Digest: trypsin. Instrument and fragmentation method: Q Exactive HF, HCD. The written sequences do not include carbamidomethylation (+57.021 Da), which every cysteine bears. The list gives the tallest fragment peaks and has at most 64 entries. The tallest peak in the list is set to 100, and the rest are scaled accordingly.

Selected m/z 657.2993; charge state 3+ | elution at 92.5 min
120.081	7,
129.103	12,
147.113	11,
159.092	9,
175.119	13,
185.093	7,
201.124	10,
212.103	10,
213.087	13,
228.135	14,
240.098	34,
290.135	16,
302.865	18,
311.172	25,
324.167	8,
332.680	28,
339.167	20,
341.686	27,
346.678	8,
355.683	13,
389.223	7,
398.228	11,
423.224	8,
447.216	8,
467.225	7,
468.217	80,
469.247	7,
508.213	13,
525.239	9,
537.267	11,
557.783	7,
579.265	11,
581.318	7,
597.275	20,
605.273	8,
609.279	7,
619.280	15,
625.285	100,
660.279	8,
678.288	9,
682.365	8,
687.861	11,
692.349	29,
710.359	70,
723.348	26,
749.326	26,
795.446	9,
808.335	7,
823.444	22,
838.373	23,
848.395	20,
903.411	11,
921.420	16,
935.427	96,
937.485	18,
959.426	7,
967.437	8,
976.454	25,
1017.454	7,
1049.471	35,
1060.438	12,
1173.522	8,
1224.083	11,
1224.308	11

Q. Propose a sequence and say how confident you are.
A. ENRQS(+79.97)IINPDWNFEK (0.99)

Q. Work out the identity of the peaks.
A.
120.081 → imm F
129.103 → y(1)-H2O
147.113 → y(1)
159.092 → imm W
185.093 → internal PD-CO
212.103 → internal NP
213.087 → internal PD
228.135 → internal IN
355.683 → b(6)-H3PO4^2+
423.224 → y(3)
468.217 → y(7)^2+
469.247 → b(8)-H3PO4^2+
525.239 → y(8)^2+
537.267 → y(4)
597.275 → b(5)-H3PO4
660.279 → internal PDWNF
710.359 → b(6)-H3PO4
723.348 → y(5)
808.335 → b(6)
823.444 → b(7)-H3PO4
838.373 → y(6)
903.411 → b(7)-H2O
921.420 → b(7)
935.427 → y(7)
937.485 → b(8)-H3PO4
1017.454 → b(8)-H2O
1049.471 → y(8)